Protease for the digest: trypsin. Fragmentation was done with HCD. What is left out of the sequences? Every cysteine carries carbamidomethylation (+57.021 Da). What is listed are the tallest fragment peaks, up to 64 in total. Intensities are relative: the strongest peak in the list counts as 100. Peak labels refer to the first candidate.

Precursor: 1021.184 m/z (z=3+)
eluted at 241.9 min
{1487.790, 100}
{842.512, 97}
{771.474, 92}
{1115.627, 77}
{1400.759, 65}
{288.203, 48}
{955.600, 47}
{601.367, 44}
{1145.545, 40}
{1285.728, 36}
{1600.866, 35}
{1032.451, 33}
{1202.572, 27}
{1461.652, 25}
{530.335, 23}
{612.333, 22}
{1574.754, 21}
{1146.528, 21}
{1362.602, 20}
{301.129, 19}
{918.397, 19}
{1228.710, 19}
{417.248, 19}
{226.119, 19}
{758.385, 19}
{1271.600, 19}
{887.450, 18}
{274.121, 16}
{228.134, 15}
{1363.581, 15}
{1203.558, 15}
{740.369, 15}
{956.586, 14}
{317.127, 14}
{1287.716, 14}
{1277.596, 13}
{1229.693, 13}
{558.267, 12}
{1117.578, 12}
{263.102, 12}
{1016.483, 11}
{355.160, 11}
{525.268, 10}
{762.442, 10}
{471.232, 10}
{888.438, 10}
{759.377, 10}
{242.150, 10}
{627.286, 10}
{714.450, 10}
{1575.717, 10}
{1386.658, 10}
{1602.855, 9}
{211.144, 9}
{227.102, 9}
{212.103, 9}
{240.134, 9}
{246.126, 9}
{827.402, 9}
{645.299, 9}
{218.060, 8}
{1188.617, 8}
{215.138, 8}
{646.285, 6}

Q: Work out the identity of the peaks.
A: 218.060 = GC internal | 228.134 = NL internal | 242.150 = LAG internal | 246.126 = LC-CO internal | 274.121 = LC internal | 288.203 = y2 | 301.129 = b2 | 317.127 = GCV internal | 417.248 = y3 | 471.232 = b4 | 530.335 = y4 | 558.267 = b5 | 601.367 = y5 | 627.286 = b6-H2O | 645.299 = b6 | 714.450 = y6 | 740.369 = b7-H2O | 758.385 = b7 | 771.474 = y7 | 842.512 = y8 | 955.600 = y9 | 1032.451 = b9 | 1115.627 = y10 | 1145.545 = b10 | 1202.572 = b11 | 1228.710 = y11 | 1285.728 = y12 | 1362.602 = b12 | 1400.759 = y13 | 1461.652 = b13 | 1487.790 = y14 | 1574.754 = b14 | 1600.866 = y15

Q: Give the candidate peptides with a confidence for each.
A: YHGLSSLCNLGCVLSN[Deamidated]GLCLAGLALEIR
Probability correct: 0.99